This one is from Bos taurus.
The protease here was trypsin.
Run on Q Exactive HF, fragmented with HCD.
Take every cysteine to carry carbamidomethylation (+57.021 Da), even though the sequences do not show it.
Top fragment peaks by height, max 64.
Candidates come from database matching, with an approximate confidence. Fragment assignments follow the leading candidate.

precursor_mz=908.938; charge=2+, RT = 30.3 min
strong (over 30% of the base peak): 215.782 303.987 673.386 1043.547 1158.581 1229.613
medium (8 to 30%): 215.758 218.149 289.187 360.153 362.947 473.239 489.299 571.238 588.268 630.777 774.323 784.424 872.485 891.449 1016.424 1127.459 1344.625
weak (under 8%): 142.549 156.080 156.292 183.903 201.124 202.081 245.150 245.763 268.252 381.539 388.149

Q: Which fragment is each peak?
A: 218.149 = y2 +AK, 289.187 = y3 +A, 489.299 = y5 +SL, 673.386 = y7 +PS, 872.485 = y9 +AQ, 1043.547 = y11 +GN, 1158.581 = y12 +N[+0.9840], 1229.613 = y13 +A, 1344.625 = y14 +D, 201.124 = b2 +LS, 473.239 = b5 +SNA, 588.268 = b6 +D, 774.323 = b8 +AN[+0.9840], 1016.424 = b11 +GNA, 784.424 = y8-NH3, 571.238 = b6-NH3, 1127.459 = b12-NH3, 202.081 = int. SN, 360.153 = int. SSNA, 388.149 = int. SNAD

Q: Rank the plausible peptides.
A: LSSNADAN[+0.9840]GNAQPSSLAAK [99%]